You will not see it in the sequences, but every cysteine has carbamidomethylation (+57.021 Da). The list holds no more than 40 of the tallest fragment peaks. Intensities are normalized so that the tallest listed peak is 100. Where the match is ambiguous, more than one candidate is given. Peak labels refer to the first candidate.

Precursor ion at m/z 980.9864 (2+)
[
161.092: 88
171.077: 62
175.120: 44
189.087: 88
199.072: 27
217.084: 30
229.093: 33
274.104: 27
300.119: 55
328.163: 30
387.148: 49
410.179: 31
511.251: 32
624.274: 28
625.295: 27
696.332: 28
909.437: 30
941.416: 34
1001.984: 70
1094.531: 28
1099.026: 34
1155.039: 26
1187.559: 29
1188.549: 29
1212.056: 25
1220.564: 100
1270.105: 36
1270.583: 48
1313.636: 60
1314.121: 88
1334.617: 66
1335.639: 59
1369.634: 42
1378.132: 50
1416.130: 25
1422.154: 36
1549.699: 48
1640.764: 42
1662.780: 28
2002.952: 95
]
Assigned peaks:
511.251: y4
625.295: y5
696.332: y6
909.437: y8
1187.559: y10
1334.617: y11
Best candidate: ISVNNVFFMNVANNYSK - good, 90%
PTMs: none; Molecular formula: C88H133N23O26S; Explained intensity: 12%; Bonds covered: 6 of 16; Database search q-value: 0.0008

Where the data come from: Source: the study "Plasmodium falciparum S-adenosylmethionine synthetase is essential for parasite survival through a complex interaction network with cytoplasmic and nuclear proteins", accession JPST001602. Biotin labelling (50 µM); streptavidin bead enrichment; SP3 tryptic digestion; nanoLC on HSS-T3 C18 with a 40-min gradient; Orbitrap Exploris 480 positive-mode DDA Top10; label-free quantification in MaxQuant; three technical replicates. Sample conditions: organism: Plasmodium falciparum; strain: NF54; extract: streptavidin pull-down of biotinylated proteins; method: nanoLC-MS/MS Orbitrap Exploris 480 DDA positive mode. The digesting enzyme was trypsin. The experiment used HCD for fragmentation.